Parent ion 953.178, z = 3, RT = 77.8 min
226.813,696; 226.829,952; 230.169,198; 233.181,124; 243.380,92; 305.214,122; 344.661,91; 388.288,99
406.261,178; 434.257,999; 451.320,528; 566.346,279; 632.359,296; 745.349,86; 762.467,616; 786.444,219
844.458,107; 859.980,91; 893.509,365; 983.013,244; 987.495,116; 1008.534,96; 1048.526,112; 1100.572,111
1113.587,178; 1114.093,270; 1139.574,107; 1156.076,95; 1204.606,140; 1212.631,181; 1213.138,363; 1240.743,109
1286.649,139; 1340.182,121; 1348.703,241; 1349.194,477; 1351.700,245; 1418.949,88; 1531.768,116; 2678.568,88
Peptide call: [+304.2071]-EPTPEEIADK[+304.2071]MDMPVDK[+304.2071]
Certainty: 0.99
Modifications: a TMTpro tag on the N-terminus, a TMTpro tag on K10 and a TMTpro tag on K17 | Bonds covered: 11 of 16 | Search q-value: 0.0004 | Protein match: RNA polymerase sigma factor SigA (rpoD, Q6MR57) | Species: Bdellovibrio bacteriovorus | Measured neutral mass: 2856.512 Da | Residues whose order the peaks leave open: P2-T3, P4-E6, A8-D9, P14-V15
Peaks accounted for:
226.813,696 n/a; 226.829,952 n/a; 230.169,198 n/a; 233.181,124 n/a; 243.380,92 n/a; 305.214,122 tag ion; 344.661,91 n/a; 388.288,99 n/a
406.261,178 a1; 434.257,999 b1; 451.320,528 y1; 566.346,279 y2; 632.359,296 b3; 745.349,86 n/a; 762.467,616 y4; 786.444,219 y8 2+
844.458,107 n/a; 859.980,91 b10 2+; 893.509,365 y5; 983.013,244 b12 2+; 987.495,116 b6; 1008.534,96 y6; 1048.526,112 b13 2+; 1100.572,111 b7
1113.587,178 y14 2+; 1114.093,270 y14 2+ 13C; 1139.574,107 y7; 1156.076,95 n/a; 1204.606,140 n/a; 1212.631,181 y16 2+; 1213.138,363 y16 2+ 13C; 1240.743,109 n/a
1286.649,139 b9; 1340.182,121 n/a; 1348.703,241 n/a; 1349.194,477 n/a; 1351.700,245 n/a; 1418.949,88 n/a; 1531.768,116 n/a; 2678.568,88 n/a

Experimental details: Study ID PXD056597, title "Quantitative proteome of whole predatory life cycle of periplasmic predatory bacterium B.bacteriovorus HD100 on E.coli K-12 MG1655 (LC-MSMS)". The material is from Bdellovibrio bacteriovorus HD100. Experimental condition: strain: HD100 and K-12 MG1655; material: cell pellet; genotype: wild type; medium: Ca/HEPES buffer. Proteins were subjected to digestion with trypsin. Spectra from Orbitrap Fusion Lumos.